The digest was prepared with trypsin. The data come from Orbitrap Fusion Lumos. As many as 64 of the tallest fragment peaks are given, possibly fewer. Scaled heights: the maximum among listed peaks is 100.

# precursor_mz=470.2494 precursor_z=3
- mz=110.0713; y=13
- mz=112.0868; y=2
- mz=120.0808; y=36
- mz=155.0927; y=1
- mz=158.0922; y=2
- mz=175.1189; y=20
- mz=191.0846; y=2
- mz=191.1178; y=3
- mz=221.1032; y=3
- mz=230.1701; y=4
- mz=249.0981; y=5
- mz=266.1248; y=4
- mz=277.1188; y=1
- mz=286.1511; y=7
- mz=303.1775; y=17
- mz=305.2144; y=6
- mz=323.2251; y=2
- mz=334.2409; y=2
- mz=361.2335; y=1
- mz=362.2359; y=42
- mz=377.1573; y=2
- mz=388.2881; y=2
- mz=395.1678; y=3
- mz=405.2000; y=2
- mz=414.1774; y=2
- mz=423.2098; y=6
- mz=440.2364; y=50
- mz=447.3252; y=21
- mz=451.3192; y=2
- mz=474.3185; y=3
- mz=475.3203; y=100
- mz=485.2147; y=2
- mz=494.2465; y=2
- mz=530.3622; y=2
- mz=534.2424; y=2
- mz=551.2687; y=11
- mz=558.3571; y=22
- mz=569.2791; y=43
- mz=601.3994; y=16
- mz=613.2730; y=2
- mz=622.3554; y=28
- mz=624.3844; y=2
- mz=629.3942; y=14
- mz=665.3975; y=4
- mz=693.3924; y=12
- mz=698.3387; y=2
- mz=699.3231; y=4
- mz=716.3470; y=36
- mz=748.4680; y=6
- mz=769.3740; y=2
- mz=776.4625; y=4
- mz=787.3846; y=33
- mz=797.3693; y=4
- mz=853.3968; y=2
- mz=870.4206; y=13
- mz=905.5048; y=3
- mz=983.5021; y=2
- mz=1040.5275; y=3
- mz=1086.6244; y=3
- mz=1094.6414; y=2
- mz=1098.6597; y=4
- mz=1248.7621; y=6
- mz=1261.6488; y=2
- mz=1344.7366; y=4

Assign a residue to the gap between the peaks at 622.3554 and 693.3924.
A difference of 71.0370 is observed; it matches alanine (A), residue mass 71.0371.

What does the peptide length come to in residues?
9 residues long.

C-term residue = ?
R, arginine.

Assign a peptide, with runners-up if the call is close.
(tmtpro)-GLM(ox)AFEHQR
Confidence: confident

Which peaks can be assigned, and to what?
110.0713: immonium H; 112.0868: immonium R-NH3; 120.0808: immonium F; 158.0922: y1-NH3; 175.1189: y1; 266.1248: HQ internal; 277.1188: FE internal; 286.1511: y2-NH3; 303.1775: y2; 305.2144: tag ion; 334.2409: a1; 362.2359: b1; 377.1573: EHQ-H2O internal; 395.1678: EHQ internal; 414.1774: FEH internal; 423.2098: y3-NH3; 440.2364: y3; 447.3252: a2; 475.3203: b2; 485.2147: AFEH internal; 551.2687: y4-H2O; 558.3571: b3-CH4SO; 569.2791: y4; 622.3554: b3; 629.3942: b4-CH4SO; 665.3975: a4; 693.3924: b4; 698.3387: y5-H2O; 699.3231: y5-NH3; 716.3470: y5; 769.3740: y6-H2O; 776.4625: b5-CH4SO; 787.3846: y6; 870.4206: y7-CH4SO; 905.5048: b6-CH4SO; 983.5021: y8-CH4SO

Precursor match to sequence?
Calc. m/z 470.2491, error +0.7 ppm.

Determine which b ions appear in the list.
b1, b2, b3 and b4.

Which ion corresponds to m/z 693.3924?
The m/z 693.3924 peak is b4, meaning the first 4 residues (GLMA), charge 1+.

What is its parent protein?
Neutral alpha-glucosidase AB (Ganab, Q8BHN3), residues 174 to 182.